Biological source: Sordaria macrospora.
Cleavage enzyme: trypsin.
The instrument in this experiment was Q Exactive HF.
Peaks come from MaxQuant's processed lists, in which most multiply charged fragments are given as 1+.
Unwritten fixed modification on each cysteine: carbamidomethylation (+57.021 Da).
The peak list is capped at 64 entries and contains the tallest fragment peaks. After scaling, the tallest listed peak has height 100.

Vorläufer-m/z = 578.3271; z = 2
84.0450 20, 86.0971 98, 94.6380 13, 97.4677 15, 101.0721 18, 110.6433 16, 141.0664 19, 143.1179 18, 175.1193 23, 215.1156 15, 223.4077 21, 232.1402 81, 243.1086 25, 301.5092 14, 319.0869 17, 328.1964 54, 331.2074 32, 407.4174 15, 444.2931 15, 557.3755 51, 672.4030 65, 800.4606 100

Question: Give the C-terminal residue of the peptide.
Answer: R, arginine.

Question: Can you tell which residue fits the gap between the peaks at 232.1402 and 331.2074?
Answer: The gap comes to 99.0672. The residue that fits is valine (V), residue mass 99.0684.

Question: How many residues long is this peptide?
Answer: Residue count: 12.

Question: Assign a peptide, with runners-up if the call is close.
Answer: GGAGLQDLLVGR
How sure: 99%

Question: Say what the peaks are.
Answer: imm(Q-NH3) (84.0450) | imm(L/I) (86.0971) | imm(Q) (101.0721) | y1 (175.1193) | y2-NH3 (215.1156) | y2 (232.1402) | b4 (243.1086) | y3 (331.2074) | y4 (444.2931) | y5 (557.3755) | y6 (672.4030) | y7 (800.4606)